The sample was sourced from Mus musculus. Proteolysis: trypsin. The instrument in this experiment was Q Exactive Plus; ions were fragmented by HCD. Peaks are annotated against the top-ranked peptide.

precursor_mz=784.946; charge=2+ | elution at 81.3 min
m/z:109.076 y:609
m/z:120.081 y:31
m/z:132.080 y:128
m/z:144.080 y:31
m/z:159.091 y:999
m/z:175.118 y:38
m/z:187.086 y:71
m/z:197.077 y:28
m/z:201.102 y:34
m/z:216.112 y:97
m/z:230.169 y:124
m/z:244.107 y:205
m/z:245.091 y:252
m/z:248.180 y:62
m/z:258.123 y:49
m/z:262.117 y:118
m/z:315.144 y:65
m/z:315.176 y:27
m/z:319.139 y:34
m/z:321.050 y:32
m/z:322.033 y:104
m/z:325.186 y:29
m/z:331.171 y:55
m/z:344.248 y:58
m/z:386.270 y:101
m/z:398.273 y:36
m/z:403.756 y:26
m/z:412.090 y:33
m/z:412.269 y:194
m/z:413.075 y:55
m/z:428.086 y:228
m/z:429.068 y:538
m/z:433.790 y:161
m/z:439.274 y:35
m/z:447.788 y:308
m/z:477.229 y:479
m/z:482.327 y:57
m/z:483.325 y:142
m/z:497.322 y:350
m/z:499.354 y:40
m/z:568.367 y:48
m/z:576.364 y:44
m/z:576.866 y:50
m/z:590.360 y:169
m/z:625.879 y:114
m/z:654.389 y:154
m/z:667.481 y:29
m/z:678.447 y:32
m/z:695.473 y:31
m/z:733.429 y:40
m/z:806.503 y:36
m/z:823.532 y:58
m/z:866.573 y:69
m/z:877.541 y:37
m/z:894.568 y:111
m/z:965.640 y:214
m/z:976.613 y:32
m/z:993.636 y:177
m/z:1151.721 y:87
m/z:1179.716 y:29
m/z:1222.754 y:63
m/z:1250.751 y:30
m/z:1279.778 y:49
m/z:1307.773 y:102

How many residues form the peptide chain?
Residues: 12.

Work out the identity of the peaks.
  159.091 W immonium
  230.169 tag ion
  244.107 y2-H2O
  258.123 internal WA
  262.117 y2
  315.144 internal WAG
  319.139 y3
  325.186 internal PVQ
  386.270 b1
  439.274 b6-NH3^2+
  447.788 b6^2+
  482.327 b2-NH3
  497.322 b7^2+
  499.354 b2
  590.360 b8^2+
  625.879 b9^2+
  654.389 b10^2+
  667.481 a4
  678.447 b4-NH3
  695.473 b4
  806.503 b5-NH3
  823.532 b5
  866.573 a6
  877.541 b6-NH3
  894.568 b6
  965.640 a7
  976.613 b7-NH3
  993.636 b7
  1151.721 a8
  1179.716 b8
  1222.754 a9
  1250.751 b9
  1279.778 a10
  1307.773 b10

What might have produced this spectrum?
{"(tmt)-RIPVQAVWAGWG": "confident"}

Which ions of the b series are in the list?
b1, b2, b4, b5, b6, b7, b8, b9 and b10.

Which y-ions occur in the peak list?
y2 and y3.